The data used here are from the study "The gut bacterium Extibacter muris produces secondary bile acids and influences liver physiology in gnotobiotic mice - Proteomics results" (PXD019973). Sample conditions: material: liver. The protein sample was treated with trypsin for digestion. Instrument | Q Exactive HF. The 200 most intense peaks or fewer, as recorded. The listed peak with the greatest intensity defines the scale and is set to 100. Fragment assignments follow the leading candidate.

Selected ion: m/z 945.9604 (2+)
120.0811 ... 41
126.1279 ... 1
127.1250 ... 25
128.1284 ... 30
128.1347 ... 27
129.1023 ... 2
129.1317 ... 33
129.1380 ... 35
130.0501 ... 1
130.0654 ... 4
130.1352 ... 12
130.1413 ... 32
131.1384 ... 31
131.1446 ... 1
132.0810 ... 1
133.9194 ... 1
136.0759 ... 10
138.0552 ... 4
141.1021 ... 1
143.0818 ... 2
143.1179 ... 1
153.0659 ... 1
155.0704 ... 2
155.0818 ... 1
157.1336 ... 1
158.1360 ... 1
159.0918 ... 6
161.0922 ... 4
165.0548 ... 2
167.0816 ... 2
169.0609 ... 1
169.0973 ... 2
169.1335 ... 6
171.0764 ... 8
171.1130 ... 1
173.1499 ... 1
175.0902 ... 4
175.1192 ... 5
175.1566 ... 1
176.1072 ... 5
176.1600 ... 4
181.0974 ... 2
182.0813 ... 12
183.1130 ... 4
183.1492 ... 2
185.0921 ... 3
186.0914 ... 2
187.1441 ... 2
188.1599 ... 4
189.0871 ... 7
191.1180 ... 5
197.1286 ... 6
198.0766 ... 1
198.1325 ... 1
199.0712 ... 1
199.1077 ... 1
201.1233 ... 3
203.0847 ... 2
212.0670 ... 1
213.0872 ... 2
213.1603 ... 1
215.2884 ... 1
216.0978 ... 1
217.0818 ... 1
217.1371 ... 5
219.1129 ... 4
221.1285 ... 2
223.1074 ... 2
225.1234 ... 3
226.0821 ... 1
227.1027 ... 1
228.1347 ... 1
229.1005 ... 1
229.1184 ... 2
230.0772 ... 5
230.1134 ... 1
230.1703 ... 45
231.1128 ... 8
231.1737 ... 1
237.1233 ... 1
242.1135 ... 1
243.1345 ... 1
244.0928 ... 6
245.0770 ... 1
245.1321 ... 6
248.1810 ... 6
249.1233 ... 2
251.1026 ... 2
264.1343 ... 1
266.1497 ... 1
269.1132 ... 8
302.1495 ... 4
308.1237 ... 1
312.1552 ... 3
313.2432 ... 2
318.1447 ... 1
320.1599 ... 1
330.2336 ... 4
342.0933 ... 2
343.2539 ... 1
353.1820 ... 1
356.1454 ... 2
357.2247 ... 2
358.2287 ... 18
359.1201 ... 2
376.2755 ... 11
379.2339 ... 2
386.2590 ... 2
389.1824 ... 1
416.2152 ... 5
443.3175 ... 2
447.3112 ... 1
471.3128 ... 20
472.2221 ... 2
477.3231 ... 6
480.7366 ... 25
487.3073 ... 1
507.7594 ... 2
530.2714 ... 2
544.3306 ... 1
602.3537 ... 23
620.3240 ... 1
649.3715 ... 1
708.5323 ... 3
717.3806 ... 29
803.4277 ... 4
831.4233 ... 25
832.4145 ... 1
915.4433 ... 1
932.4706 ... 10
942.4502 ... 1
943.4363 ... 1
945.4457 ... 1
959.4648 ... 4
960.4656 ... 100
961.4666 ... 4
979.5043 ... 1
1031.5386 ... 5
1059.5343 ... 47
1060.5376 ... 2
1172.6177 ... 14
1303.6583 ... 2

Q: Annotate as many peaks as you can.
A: 120.0811 imm(F), 126.1279 tag reporter, 127.1250 tag reporter, 128.1284 tag reporter, 128.1347 tag reporter, 129.1317 tag reporter, 129.1380 tag reporter, 130.1352 tag reporter, 130.1413 tag reporter, 131.1384 tag reporter, 131.1446 tag reporter, 136.0759 imm(Y), 161.0922 int TS-CO, 171.0764 int TS-H2O, 175.0902 int MA-CO, 182.0813 y1, 189.0871 int TS, 191.1180 int AF-CO, 201.1233 int EV-CO, 203.0847 int MA, 213.1603 int VL, 216.0978 int NE-CO, 217.1371 int LM-CO, 219.1129 int AF, 221.1285 int FT-CO, 226.0821 int NE-H2O, 229.1184 int EV, 230.0772 int DN, 230.1703 cleaved tag, 231.1128 int FT-H2O, 231.1737 cleaved tag iso1, 244.0928 int NE, 245.1321 int LM, 249.1233 int FT, 251.1026 y2-H2O, 269.1132 y2, 302.1495 int AFT-H2O, 320.1599 int AFT, 330.2336 a1, 358.2287 b1, 359.1201 int DNE, 443.3175 a2, 471.3128 b2, 602.3537 b3, 717.3806 b4, 803.4277 a5, 831.4233 b5, 932.4706 a6, 942.4502 b6-H2O, 943.4363 b6-NH3, 960.4656 b6, 961.4666 b6 iso1, 1031.5386 a7, 1059.5343 b7, 1060.5376 b7 iso1, 1172.6177 b8, 1303.6583 b9

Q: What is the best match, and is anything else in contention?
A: [+229.1629]-QLMDNEVLMAFTSY (99%)

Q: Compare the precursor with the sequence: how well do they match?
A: The m/z should be 945.9626 in theory, so the error is -2.3 ppm.

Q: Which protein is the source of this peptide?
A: Microsomal glutathione S-transferase 1 (Mgst1, Q91VS7), residues 6 to 19.

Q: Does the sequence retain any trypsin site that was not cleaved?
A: Count: 0.

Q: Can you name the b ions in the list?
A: b1, b2, b3, b4, b5, b6, b7, b8 and b9.